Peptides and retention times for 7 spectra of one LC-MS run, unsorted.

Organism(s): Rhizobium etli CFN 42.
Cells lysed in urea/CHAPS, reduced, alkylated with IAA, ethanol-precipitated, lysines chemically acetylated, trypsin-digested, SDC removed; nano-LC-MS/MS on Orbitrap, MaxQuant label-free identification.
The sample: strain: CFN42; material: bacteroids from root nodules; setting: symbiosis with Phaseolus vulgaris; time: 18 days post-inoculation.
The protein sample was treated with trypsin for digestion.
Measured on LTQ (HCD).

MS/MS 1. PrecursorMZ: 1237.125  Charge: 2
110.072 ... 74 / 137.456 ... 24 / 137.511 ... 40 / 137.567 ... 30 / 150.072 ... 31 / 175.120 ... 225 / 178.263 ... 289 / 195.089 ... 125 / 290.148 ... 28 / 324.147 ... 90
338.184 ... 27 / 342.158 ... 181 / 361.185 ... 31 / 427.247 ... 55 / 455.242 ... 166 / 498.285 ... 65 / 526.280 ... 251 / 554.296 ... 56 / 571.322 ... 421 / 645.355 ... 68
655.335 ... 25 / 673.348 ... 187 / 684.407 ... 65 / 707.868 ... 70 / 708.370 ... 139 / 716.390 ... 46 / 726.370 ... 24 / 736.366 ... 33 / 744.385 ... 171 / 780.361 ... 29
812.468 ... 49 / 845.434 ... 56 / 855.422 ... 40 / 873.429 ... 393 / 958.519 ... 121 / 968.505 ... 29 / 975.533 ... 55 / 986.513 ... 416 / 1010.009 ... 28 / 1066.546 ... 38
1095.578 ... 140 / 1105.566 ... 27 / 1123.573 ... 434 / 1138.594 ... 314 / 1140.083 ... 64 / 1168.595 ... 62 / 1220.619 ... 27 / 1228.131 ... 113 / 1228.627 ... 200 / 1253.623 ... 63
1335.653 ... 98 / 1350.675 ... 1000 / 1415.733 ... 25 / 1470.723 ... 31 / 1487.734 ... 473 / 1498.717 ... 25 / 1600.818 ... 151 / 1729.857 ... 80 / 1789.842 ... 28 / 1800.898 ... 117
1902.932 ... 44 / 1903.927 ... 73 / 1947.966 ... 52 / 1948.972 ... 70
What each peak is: 110.072 [H immonium], 175.120 [y1], 195.089 [b2], 290.148 [y2], 324.147 [b3-H2O], 342.158 [b3], 361.185 [y3], 427.247 [a4], 455.242 [b4], 498.285 [a5], 526.280 [b5], 554.296 [y5-NH3], 571.322 [y5], 645.355 [a6], 655.335 [b6-H2O], 673.348 [b6], 684.407 [y6], 716.390 [a7], 726.370 [b7-H2O], 744.385 [b7], 780.361 [internal PDYYQI], 812.468 [y7], 845.434 [a8], 855.422 [b8-H2O], 873.429 [b8], 958.519 [a9], 968.505 [b9-H2O], 975.533 [y8], 986.513 [b9], 1010.009 [y17^2], 1066.546 [y18^2], 1095.578 [a10], 1105.566 [b10-H2O], 1123.573 [b10], 1138.594 [y9], 1140.083 [y19^2], 1168.595 [y20^2], 1220.619 [b11], 1253.623 [y10], 1335.653 [b12], 1350.675 [y11], 1470.723 [a13], 1487.734 [y12], 1498.717 [b13], 1600.818 [y13], 1729.857 [y14], 1789.842 [b15], 1800.898 [y15], 1902.932 [b16], 1903.927 [b16 13C], 1947.966 [y16], 1948.972 [y16 13C]
Peptide: HGFLAFAEIHPDYYQIPLADR (prob. 99%)
Recorded at 155.3 min

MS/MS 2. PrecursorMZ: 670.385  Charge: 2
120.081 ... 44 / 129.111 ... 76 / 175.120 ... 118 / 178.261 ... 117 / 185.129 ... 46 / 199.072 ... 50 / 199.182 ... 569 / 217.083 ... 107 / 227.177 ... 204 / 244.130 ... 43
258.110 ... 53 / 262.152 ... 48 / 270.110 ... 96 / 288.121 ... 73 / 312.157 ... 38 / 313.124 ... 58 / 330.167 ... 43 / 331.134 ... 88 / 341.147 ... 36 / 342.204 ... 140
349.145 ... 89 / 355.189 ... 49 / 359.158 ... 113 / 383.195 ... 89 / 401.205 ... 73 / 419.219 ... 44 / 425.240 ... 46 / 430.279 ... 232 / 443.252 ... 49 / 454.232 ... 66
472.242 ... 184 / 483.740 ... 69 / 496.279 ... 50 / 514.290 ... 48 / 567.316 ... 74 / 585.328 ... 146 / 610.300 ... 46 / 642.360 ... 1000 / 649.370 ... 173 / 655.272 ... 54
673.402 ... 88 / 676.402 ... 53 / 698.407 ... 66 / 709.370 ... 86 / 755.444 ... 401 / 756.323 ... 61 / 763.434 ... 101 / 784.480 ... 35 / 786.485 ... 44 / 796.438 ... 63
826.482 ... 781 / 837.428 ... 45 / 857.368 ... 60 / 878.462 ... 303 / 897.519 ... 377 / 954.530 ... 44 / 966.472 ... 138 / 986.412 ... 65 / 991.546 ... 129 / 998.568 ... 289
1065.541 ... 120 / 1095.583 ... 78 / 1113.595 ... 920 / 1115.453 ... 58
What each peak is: 175.120 [y1], 185.129 [internal AL], 199.072 [internal DT-H2O], 199.182 [a2], 217.083 [internal DT], 227.177 [b2], 244.130 [internal TAA], 270.110 [internal DTA-H2O], 288.121 [internal DTA], 312.157 [internal IDT-H2O], 330.167 [internal IDT], 342.204 [b3], 359.158 [internal DTAA], 401.205 [internal IDTA], 425.240 [b4-H2O], 430.279 [y4], 443.252 [b4], 496.279 [b5-H2O], 514.290 [b5], 567.316 [b6-H2O], 585.328 [b6], 642.360 [y6], 698.407 [b7], 755.444 [y7], 826.482 [y8], 897.519 [y9], 998.568 [y10], 1095.583 [y11-H2O], 1113.595 [y11]
Peptide: LIDTAALPDIAAR (prob. 99%)
Recorded at 130.4 min

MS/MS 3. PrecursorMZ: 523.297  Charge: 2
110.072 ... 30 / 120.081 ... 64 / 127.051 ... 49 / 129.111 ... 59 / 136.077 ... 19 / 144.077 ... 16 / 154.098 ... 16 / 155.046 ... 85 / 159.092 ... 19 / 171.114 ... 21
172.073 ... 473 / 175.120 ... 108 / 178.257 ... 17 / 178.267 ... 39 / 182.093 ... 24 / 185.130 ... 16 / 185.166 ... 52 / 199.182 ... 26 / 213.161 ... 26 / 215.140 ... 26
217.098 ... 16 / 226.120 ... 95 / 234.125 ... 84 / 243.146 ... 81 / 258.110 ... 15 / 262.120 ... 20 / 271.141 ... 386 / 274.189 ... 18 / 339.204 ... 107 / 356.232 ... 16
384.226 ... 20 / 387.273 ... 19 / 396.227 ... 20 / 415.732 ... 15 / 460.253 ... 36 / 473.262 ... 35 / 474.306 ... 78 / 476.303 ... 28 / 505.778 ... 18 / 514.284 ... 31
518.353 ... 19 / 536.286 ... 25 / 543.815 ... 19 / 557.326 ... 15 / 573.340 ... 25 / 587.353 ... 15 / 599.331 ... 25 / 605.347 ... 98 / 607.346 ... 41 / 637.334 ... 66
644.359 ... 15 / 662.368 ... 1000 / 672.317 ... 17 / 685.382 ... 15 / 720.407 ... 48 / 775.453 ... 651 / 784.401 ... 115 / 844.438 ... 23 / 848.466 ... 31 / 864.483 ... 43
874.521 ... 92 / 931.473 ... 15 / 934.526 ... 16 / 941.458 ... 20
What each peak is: 144.077 [a2], 155.046 [b2-NH3], 171.114 [internal IG], 172.073 [b2], 175.120 [y1], 185.166 [internal VI-CO], 213.161 [internal VI], 243.146 [a3], 271.141 [b3], 274.189 [y2], 356.232 [a4], 384.226 [b4], 387.273 [y3], 474.306 [y4], 605.347 [y5], 644.359 [y6-H2O], 662.368 [y6], 775.453 [y7], 874.521 [y8]
Peptide: GNVIGMSLVR (prob. 99%)
Recorded at 103.3 min

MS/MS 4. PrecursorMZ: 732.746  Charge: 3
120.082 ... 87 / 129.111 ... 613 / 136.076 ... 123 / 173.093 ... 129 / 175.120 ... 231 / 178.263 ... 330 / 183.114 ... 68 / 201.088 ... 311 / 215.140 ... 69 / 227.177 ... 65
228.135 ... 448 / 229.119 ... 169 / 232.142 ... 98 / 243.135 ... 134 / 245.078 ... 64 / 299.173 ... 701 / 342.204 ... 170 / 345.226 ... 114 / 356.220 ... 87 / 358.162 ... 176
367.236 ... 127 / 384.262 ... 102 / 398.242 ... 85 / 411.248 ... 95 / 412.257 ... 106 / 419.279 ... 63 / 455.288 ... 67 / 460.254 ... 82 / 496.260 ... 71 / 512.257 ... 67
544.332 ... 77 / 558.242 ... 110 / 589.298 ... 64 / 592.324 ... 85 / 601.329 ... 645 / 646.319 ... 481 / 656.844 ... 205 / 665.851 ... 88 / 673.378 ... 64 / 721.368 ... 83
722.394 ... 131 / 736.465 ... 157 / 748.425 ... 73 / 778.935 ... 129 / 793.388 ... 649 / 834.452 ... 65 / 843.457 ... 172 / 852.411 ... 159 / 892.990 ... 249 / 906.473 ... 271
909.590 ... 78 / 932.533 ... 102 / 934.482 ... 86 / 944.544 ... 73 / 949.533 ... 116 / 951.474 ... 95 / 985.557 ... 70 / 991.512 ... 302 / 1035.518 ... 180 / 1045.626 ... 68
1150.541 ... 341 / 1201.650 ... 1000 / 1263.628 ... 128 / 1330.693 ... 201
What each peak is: 175.120 [y1], 215.140 [internal EL-CO], 227.177 [internal LL], 228.135 [b2], 229.119 [internal VE], 243.135 [internal EL], 299.173 [b3], 342.204 [internal IVE], 356.220 [internal ELL], 384.262 [a4], 398.242 [internal NAIV], 411.248 [y3], 412.257 [b4], 455.288 [internal IVEL], 496.260 [y9^2], 592.324 [y11-H2O^2], 601.329 [y11^2], 656.844 [y12-H2O^2], 665.851 [y12^2], 722.394 [y13^2], 748.425 [y6], 778.935 [y14^2], 834.452 [y15-H2O^2], 843.457 [y15^2], 892.990 [y16^2], 934.482 [y8], 949.533 [y17^2], 991.512 [y9], 1201.650 [y11], 1330.693 [y12]
Peptide: LNAIVELLEPIGGESHLHVR (prob. 99%)
Recorded at 148.8 min

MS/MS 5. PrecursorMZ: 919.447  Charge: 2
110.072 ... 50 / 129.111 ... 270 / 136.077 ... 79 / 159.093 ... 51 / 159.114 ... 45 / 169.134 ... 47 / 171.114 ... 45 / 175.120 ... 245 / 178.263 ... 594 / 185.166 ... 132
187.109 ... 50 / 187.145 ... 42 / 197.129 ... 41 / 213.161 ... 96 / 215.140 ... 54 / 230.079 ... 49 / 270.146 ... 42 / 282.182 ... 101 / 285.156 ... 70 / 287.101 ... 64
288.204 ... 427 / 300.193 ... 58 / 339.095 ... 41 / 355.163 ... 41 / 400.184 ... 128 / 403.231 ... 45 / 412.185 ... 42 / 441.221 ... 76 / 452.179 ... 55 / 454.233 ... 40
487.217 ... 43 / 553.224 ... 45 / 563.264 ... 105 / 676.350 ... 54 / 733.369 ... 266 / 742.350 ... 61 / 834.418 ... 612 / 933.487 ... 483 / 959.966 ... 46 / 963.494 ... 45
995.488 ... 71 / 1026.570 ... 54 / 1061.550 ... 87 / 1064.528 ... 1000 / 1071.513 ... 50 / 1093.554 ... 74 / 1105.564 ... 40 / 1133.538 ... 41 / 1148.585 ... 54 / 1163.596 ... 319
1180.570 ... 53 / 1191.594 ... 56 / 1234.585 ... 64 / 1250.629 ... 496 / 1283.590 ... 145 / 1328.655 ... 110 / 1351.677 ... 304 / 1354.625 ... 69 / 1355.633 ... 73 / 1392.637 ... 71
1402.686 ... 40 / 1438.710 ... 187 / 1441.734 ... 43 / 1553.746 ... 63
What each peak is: 159.114 [internal SV-CO], 171.114 [b2], 175.120 [y1], 187.109 [internal SV], 230.079 [internal ND], 285.156 [b3], 287.101 [internal GND], 288.204 [y2], 400.184 [b4], 403.231 [y3], 487.217 [b5], 563.264 [y4], 676.350 [y5], 733.369 [y6], 834.418 [y7], 933.487 [y8], 1064.528 [y9], 1163.596 [y10], 1250.629 [y11], 1351.677 [y12], 1438.710 [y13], 1553.746 [y14]
Peptide: LGNDSTSVMVTGLC(+57.02)DLR (prob. 99%)
Recorded at 140.9 min

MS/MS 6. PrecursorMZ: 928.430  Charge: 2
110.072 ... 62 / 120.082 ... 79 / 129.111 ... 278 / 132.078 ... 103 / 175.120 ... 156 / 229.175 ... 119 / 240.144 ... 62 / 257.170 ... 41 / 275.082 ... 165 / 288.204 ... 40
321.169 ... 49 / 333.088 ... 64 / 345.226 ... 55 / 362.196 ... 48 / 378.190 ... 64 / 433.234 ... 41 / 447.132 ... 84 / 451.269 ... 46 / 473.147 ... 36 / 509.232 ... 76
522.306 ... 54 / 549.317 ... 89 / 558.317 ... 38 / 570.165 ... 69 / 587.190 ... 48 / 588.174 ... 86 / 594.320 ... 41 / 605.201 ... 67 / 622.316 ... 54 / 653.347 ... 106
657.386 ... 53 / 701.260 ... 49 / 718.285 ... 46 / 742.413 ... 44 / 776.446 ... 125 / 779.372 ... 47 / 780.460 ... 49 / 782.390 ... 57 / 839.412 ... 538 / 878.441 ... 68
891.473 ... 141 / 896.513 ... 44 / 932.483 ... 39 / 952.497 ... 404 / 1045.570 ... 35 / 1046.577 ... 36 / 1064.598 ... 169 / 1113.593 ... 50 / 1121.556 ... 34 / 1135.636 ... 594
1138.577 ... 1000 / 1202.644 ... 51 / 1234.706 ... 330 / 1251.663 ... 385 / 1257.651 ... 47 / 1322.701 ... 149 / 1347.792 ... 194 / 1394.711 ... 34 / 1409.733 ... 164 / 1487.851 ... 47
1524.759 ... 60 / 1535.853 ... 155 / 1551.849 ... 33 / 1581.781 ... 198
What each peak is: 175.120 [y1], 275.082 [b2], 288.204 [y2], 333.088 [internal C(+57.02)GD], 447.132 [b4], 451.269 [y3], 522.306 [y4], 587.190 [b6-H2O], 588.174 [b6-NH3], 605.201 [b6], 653.347 [y5], 701.260 [b7-NH3], 718.285 [b7], 782.390 [y6], 839.412 [y7], 952.497 [y8], 1121.556 [y9-NH3], 1138.577 [y9], 1251.663 [y10], 1322.701 [y11], 1409.733 [y12], 1524.759 [y13], 1581.781 [y14]
Peptide: NC(+57.02)GDSAIWLGEMAYLR (prob. 99%)
Recorded at 167.0 min

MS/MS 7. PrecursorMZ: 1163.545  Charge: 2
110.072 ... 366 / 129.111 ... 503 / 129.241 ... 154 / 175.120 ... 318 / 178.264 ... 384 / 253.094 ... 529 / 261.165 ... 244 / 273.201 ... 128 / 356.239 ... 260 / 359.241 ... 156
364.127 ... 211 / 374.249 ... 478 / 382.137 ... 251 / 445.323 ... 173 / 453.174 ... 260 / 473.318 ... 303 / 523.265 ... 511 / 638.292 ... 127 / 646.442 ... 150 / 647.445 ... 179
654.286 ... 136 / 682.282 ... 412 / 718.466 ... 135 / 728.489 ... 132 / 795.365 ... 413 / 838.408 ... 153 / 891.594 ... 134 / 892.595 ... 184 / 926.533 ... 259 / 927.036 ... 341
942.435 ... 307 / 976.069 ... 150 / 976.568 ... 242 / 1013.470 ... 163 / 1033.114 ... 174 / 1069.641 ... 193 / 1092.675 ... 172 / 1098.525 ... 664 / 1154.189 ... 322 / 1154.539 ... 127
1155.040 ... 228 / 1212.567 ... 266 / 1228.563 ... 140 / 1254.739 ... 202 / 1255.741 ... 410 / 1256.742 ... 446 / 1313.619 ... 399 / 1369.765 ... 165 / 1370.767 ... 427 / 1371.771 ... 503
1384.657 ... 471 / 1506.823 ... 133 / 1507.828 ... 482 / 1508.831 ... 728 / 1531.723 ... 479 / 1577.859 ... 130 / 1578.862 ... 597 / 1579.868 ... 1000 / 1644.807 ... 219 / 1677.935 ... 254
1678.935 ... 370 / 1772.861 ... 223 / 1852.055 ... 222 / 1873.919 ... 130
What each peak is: 110.072 [H immonium], 175.120 [y1], 253.094 [b2], 364.127 [b3-H2O], 382.137 [b3], 453.174 [b4], 523.265 [y4], 638.292 [y5], 654.286 [a7], 682.282 [b7], 795.365 [b8], 838.408 [y7], 942.435 [b9], 1013.470 [b10], 1098.525 [y9], 1154.539 [precursor-H2O^2], 1155.040 [precursor-NH3^2], 1212.567 [y10], 1228.563 [b12], 1313.619 [y11], 1384.657 [y12], 1531.723 [y13], 1644.807 [y14], 1772.861 [y16], 1873.919 [y17]
Peptide: HDEATGALFATNPYSIDFSNR (prob. 99%)
Recorded at 144.8 min